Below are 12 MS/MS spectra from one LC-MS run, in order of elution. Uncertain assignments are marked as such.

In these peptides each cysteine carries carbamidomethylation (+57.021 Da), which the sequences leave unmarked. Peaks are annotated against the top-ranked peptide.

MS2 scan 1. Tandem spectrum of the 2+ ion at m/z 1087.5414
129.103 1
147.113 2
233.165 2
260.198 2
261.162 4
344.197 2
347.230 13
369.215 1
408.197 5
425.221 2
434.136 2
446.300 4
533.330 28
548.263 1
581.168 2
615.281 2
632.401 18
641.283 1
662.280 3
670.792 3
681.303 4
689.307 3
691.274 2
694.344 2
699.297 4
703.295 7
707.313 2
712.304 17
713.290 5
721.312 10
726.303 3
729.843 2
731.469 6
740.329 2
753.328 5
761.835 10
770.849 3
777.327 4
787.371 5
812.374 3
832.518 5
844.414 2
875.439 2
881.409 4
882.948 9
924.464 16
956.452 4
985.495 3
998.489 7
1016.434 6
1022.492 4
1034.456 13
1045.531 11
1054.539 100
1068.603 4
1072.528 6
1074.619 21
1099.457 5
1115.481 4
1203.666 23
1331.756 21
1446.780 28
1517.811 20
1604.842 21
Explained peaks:
ion	m/z
y1	147.113
y2	260.198
y3	347.230
y4	446.300
y5	533.330
y6	632.401
y7	731.469
y8	832.518
y10	1074.619
y11	1203.666
y12	1331.756
y13	1446.780
y14	1517.811
y15	1604.842
y16(2+)	882.948
b2	261.162
b3	408.197
b6	726.303
b11(2+)	670.792
b12(2+)	721.312
b13(2+)	770.849
y1-H2O	129.103
b3-CH4SO	344.197
b7-CH4SO	777.327
b11-NH3(2+)	662.280
b12-H2O(2+)	712.304
b13-H2O(2+)	761.835
a2	233.165
p-CH4SO(2+)	1054.539
int. CSAD	434.136
Peptide: IFM[Oxidation]CSADKENQTVVSVSLK isolated at M+2
Chance of being right: 0.99
Mods: oxidation on M3 | Theoretical neutral mass: 2171.0602 Da

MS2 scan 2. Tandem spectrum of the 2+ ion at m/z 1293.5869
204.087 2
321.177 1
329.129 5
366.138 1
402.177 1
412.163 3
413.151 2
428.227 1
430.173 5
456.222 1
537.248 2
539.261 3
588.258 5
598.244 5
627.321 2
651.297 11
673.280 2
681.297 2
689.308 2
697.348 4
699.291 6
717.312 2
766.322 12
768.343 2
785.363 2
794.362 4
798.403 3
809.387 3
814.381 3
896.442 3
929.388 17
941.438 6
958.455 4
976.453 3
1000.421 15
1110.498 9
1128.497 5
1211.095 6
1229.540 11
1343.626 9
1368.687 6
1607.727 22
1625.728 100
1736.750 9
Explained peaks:
ion	m/z
y3	321.177
y5	537.248
y6	651.297
y7	766.322
y8	929.388
y9	1000.421
y10	1128.497
y11	1229.540
y15	1625.728
b3	329.129
b4	430.173
b6	717.312
b8	958.455
y15-H2O	1607.727
y16-NH3	1736.750
b4-H2O	412.163
b5-H2O	598.244
b6-H2O	699.291
a6	689.308
Peptide: CPATWTLQPADLTQAYDNTDSSK isolated at M+3
Chance of being right: 0.90
Close rivals: CPATWTLQ[Deamidated]PADLTQAYDNTDSSK isolated at M+2 (prob. 0.05)
Mods: only the fixed ones | Theoretical neutral mass: 2582.1595 Da | From protein: SAG-related sequence SRS23 (TGRH88_031740, A0A7J6K8P8) | Protein's organism: Toxoplasma gondii

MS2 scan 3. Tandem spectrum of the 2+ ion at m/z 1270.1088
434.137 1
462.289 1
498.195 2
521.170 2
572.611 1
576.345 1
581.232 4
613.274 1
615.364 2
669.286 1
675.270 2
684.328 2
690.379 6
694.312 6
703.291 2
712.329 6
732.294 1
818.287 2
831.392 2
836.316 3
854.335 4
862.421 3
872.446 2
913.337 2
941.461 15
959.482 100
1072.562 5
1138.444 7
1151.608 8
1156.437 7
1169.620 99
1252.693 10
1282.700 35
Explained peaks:
ion	m/z
y4	462.289
y5	576.345
y6	690.379
y8	862.421
y9	959.482
y10	1072.562
y11	1169.620
y12	1282.700
b5	581.232
b8	854.335
b11	1156.437
y9-H2O	941.461
y11-H2O	1151.608
b8-H2O	836.316
b11-H2O	1138.444
int. CGTD	434.137
int. PGDNN	498.195
Peptide: VSFSCGTDMGNVLPLPGDNNTITK isolated at M+2
Chance of being right: 0.90
Mods: only the fixed ones | Theoretical neutral mass: 2536.1938 Da | From protein: SRS52A (BN1205_100430, B6K9I7) | Protein's organism: Toxoplasma gondii

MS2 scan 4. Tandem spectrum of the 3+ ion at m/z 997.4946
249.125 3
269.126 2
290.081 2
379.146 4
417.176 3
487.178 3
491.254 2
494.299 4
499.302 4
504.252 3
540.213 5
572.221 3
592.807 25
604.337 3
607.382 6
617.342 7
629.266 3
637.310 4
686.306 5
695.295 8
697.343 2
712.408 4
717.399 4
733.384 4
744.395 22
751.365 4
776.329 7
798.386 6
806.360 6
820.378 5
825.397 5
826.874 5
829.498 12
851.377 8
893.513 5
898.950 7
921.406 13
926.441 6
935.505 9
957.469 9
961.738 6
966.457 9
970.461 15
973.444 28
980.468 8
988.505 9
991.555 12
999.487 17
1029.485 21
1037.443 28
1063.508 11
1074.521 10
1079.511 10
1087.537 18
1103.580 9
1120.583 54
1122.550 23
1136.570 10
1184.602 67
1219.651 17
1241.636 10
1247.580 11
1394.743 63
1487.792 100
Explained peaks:
ion	m/z
y4	499.302
y6	712.408
y9	1087.537
y10	1184.602
y10(2+)	592.807
y12	1394.743
y13(2+)	733.384
b7	851.377
b9	1037.443
b11	1247.580
b7-H2O(2+)	417.176
b9-CH4SO	973.444
Peptide: RM[Oxidation]DGEFVADPLYGGAPLPPYDNVPINR isolated at M+1
Chance of being right: 0.90
Mods: oxidation on M2 | Theoretical neutral mass: 2988.4440 Da | From protein: Transmembrane domain-containing protein (BN1205_066980, B9PMK8) | Protein's organism: Toxoplasma gondii

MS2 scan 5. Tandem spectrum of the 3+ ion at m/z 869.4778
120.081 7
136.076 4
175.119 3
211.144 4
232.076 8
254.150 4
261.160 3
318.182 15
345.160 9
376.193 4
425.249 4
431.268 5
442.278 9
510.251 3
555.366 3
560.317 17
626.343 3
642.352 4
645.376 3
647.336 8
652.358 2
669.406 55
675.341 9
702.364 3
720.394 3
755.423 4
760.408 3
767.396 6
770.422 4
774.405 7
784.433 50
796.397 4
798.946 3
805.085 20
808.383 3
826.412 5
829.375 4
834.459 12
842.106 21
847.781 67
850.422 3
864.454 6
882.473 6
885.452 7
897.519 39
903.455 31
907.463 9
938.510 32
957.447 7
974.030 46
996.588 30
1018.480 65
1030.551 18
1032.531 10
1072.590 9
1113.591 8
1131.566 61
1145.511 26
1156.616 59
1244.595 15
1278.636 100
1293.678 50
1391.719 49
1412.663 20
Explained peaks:
ion	m/z
y1	175.119
y4	442.278
y5	555.366
y6	669.406
y7	784.433
y8	897.519
y9	996.588
y10	1156.616
y11	1293.678
y11(2+)	647.336
b3	318.182
b4	431.268
y4-NH3	425.249
int. HCVI	510.251
imm F	120.081
Peptide: GLFLIDKEGVLQHCVIN[Deamidated]NLPLGR
Chance of being right: 0.98
Mods: deamidation on N17 | Theoretical neutral mass: 2605.4050 Da | From protein: Peroxiredoxin (BN1205_006520, A0A0F7V741) | Protein's organism: Toxoplasma gondii

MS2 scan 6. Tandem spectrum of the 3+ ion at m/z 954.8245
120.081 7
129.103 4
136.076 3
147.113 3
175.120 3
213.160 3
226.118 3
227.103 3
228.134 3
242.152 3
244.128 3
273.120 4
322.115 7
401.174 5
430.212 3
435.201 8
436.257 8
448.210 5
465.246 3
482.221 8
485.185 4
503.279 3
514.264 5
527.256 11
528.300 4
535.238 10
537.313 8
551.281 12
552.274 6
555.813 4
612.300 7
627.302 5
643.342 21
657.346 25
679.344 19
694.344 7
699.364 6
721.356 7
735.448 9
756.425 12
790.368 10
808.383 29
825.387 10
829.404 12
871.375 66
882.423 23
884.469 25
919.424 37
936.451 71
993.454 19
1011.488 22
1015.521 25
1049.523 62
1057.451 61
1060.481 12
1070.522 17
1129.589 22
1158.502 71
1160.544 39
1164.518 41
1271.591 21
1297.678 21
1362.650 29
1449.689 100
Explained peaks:
ion	m/z
y1	147.113
y4	436.257
y5	551.281
y6	679.344
y7	808.383
y8	936.451
y9	1049.523
y12	1362.650
y13	1449.689
b2	244.128
b6	643.342
b7	756.425
b8	884.469
b9	1015.521
b12(2+)	657.346
y1-H2O	129.103
y7-H2O	790.368
y8-NH3	919.424
y10-NH3	1160.544
b2-H2O	226.118
b2-NH3	227.103
int. LN	228.134
int. SGQ	273.120
int. SGQQ	401.174
int. MLNA	430.212
imm F	120.081
Peptide: DKIQSALQMLNAVSGQQIQEQDFAAK isolated at M+1
Chance of being right: 0.99
Mods: none | Theoretical neutral mass: 2860.4389 Da | From protein: ATPase ASNA1 homolog (TGVEG_231190, B9PGU1) | Protein's organism: Toxoplasma gondii

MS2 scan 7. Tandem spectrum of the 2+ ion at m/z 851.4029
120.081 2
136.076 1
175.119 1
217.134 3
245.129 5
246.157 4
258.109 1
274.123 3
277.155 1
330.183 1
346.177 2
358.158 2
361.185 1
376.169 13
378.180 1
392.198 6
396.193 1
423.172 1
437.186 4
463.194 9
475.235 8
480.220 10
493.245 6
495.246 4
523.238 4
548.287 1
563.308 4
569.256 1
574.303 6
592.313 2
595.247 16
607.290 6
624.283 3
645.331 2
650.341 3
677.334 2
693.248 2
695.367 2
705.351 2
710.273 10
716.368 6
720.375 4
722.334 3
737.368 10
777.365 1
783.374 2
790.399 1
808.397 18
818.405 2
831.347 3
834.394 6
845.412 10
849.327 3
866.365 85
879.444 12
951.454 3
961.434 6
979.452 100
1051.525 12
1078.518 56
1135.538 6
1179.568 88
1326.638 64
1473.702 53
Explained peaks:
ion	m/z
y1	175.119
y3	480.220
y4	595.247
y5	710.273
y7	866.365
y8	979.452
y9	1078.518
y10	1179.568
y11	1326.638
y12	1473.702
b3	376.169
b4	523.238
b5	624.283
y3-NH3	463.194
y5-NH3	693.248
y8-H2O	961.434
y13-NH3(2+)	777.365
b3-H2O	358.158
b6-H2O	705.351
a4	495.246
int. PF-CO	217.134
int. PF	245.129
int. FFT-H2O	378.180
int. PFF	392.198
int. FFT	396.193
int. PFFT	493.245
int. PFFTV	592.313
imm F	120.081
Peptide: MPFFTVLGVDDW[Dioxidation]SR
Chance of being right: 0.90
Mods: dioxidation on W12 | Theoretical neutral mass: 1700.7868 Da | From protein: acid phosphatase (BN1205_070530, A0A0F7VDV9) | Protein's organism: Toxoplasma gondii

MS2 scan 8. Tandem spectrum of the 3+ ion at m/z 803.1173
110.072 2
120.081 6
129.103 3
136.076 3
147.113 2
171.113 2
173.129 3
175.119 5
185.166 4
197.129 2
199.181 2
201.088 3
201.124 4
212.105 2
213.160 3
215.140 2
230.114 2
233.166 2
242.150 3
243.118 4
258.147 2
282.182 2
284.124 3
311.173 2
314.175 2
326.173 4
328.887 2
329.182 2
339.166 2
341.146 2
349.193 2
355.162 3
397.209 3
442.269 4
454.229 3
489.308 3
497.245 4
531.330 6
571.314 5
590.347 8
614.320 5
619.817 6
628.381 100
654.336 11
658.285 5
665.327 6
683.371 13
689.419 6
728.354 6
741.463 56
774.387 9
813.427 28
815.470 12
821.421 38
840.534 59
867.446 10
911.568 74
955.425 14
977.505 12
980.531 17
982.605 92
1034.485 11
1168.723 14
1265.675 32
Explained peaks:
ion	m/z
y1	175.119
y5	531.330
y6	628.381
y7	741.463
y8	840.534
y9	911.568
y10	982.605
y12	1168.723
b2	213.160
b5	442.269
b6	571.314
b8	813.427
b3-H2O	282.182
a2	185.166
int. VA	171.113
int. SL-CO	173.129
int. AE	201.088
int. SL	201.124
int. SAA-H2O	212.105
int. SAA	230.114
int. VAA	242.150
int. VSA	258.147
int. EGP	284.124
int. AEL	314.175
int. VSAA	329.182
int. GPEA	355.162
int. LEGP	397.209
Peptide: LVSAAELEGPEAASVAAVLPSLVGR isolated at M+1
Chance of being right: 0.99
Mods: none | Theoretical neutral mass: 2405.3166 Da

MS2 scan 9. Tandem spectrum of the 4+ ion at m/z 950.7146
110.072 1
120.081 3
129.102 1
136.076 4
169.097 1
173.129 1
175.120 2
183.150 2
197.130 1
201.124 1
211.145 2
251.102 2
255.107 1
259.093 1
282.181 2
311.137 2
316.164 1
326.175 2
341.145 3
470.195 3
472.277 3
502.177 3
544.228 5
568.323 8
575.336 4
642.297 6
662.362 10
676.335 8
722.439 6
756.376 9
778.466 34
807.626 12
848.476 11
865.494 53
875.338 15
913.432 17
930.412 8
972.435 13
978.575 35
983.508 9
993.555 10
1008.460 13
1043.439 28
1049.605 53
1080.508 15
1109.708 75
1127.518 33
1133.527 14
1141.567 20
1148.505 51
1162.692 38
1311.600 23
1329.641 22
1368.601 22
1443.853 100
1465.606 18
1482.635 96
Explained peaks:
ion	m/z
y5	568.323
y7	778.466
y8	865.494
y9	978.575
y10	1049.605
y11	1162.692
y14	1443.853
y14(2+)	722.439
b10	1148.505
b12	1368.601
b13	1482.635
y1-H2O	129.102
y8-NH3	848.476
b13-NH3	1465.606
int. PA	169.097
int. IS-CO	173.129
int. PL-CO	183.150
int. IS	201.124
int. PL	211.145
int. EE	259.093
int. PAI	282.181
int. FPA	316.164
int. NPE	341.145
int. ENEE	502.177
int. PLHNI	575.336
imm H	110.072
imm F	120.081
imm Y	136.076
Peptide: FTIGHAW[Dioxidation]TSDYGNPENEEEFPAILAISPLHNIGK
Chance of being right: 0.30

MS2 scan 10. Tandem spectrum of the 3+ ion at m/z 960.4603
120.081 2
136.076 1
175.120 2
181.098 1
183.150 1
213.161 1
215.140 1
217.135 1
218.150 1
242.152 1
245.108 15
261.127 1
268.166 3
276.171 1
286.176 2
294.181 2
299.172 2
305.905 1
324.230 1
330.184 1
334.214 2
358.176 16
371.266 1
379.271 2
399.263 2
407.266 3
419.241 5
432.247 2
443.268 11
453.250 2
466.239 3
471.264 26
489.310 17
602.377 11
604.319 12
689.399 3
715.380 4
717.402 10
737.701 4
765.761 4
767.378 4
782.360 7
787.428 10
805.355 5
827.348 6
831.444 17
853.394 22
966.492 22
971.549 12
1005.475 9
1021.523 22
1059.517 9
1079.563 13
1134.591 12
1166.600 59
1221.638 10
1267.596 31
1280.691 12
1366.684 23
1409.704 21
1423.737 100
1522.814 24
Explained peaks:
ion	m/z
y1	175.120
y3	419.241
y5	604.319
y6	717.402
y7	831.444
y8	1021.523
y9	1134.591
y10	1221.638
y12	1409.704
imm F	120.081
imm Y	136.076
Peptide: TTSDYMQSAADSLVSTSLW[Trp->Kynurenin]NIGQPFR
Chance of being right: 0.40

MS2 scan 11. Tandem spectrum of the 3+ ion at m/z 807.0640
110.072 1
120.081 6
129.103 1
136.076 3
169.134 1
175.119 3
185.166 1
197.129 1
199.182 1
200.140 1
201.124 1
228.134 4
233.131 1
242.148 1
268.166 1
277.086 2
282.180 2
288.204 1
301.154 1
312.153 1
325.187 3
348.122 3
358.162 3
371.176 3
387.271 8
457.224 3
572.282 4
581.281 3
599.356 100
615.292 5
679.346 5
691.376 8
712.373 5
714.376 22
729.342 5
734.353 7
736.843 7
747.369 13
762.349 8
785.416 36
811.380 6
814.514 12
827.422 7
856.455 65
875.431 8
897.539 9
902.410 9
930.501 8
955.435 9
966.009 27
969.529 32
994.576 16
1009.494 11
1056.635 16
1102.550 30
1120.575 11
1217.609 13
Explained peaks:
ion	m/z
y1	175.119
y3	387.271
y5	599.356
y6	714.376
y7	785.416
y8	856.455
y9	969.529
b2	228.134
b3	325.187
b5-NH3	581.281
a2	200.140
int. EM[Oxidation]	277.086
int. AEM[Oxidation]	348.122
int. LDE	358.162
int. PLC	371.176
imm F	120.081
Peptide: INPLCLDEFAEM[Oxidation]LAADPDLVR isolated at M+1
Chance of being right: 0.90
Mods: oxidation on M12 | Theoretical neutral mass: 2417.1607 Da | From protein: V-type proton ATPase subunit H (BN1205_039780, A0A125YWH2) | Protein's organism: Toxoplasma gondii

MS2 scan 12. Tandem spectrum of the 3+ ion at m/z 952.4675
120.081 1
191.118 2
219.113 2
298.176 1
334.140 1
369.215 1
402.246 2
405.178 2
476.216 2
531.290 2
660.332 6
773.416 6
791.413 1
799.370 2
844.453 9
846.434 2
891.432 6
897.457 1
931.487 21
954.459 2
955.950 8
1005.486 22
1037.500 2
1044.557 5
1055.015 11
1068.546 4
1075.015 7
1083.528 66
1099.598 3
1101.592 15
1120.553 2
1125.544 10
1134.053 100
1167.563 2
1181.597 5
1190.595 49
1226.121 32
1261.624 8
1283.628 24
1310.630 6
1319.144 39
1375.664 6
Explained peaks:
ion	m/z
y3	402.246
y4	531.290
y5	660.332
y6	773.416
y7	844.453
y8	931.487
y10	1101.592
y11	1261.624
y12	1375.664
y14(2+)	799.370
y16(2+)	891.432
y17(2+)	955.950
y18(2+)	1005.486
y19(2+)	1055.015
y20(2+)	1083.528
y21(2+)	1134.053
y22(2+)	1190.595
y23(2+)	1226.121
y24(2+)	1283.628
y25(2+)	1319.144
b2	219.113
b4	405.178
b5	476.216
b9	846.434
y20-NH3(2+)	1075.015
y21-NH3(2+)	1125.544
y22-H2O(2+)	1181.597
y25-NH3(2+)	1310.630
a2	191.118
int. FAD	334.140
imm F	120.081
Peptide: AFADALTGVVEALAENCGLSAIEEVQR with a sodium ion in place of a proton (+21.982 Da); the site is not settled
Chance of being right: 0.90
From protein: T-complex protein 1 subunit epsilon (BN1205_047080, B9PUM9) | Protein's organism: Toxoplasma gondii

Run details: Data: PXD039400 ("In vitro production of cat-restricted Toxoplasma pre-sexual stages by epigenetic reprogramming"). Organisms in this study: Homo sapiens and Toxoplasma gondii RH. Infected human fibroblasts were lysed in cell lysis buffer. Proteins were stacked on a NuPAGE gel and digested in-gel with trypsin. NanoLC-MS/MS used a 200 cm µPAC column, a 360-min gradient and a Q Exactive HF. Sample details: strain: RH AP2XII-1 mAID / AP2XI-2 mAID; material: infected human foreskin fibroblast cells; genotype: AP2XII-1 and AP2XI-2 conditional double knockdown (auxin-inducible degron); treatment: indole-3-acetic acid (AP2 depletion); time: 48 h; medium: DMEM with 10% fetal bovine serum. The peptides result from digestion with trypsin. Recorded on Q Exactive HF.